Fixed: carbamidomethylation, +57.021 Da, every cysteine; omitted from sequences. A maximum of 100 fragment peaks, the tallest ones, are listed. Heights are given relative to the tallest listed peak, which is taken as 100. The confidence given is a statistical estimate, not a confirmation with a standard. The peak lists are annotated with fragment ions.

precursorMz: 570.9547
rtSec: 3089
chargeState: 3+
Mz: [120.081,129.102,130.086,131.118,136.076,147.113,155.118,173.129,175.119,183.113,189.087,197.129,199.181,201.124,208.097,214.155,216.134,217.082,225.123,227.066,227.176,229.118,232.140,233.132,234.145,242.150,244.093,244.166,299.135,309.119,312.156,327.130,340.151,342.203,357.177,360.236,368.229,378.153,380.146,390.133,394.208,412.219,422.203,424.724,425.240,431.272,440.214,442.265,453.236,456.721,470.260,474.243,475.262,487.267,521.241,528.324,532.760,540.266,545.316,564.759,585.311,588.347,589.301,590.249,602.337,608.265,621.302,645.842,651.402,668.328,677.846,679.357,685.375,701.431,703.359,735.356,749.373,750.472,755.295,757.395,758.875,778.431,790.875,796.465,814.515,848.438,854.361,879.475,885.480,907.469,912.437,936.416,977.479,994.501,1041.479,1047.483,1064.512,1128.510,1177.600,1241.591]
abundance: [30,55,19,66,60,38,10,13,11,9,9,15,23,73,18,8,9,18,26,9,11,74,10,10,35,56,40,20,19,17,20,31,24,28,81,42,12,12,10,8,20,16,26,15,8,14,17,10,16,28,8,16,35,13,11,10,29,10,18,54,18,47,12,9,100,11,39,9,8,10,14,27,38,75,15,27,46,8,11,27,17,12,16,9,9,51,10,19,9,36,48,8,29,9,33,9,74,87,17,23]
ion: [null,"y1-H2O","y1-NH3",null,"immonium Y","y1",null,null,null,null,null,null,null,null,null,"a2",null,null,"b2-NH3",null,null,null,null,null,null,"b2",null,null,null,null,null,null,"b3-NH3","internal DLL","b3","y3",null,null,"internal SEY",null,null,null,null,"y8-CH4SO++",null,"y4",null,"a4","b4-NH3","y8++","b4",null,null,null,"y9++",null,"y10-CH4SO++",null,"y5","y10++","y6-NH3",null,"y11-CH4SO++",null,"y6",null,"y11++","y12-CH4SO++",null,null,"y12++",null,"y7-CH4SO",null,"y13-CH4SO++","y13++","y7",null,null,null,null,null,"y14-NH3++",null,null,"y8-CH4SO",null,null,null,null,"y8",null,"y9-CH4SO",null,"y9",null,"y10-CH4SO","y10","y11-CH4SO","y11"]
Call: LQDLLSEYM[Oxidation]GNAGRK - 0.99
PTMs: oxidation on M9 | Precursor mass error: +0.9 ppm | Cleavages seen: 12 of 14 | Organism: Homo sapiens | Measured neutral mass: 1709.842 Da

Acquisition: The sample is from Homo sapiens. Spectra were acquired by HCD fragmentation.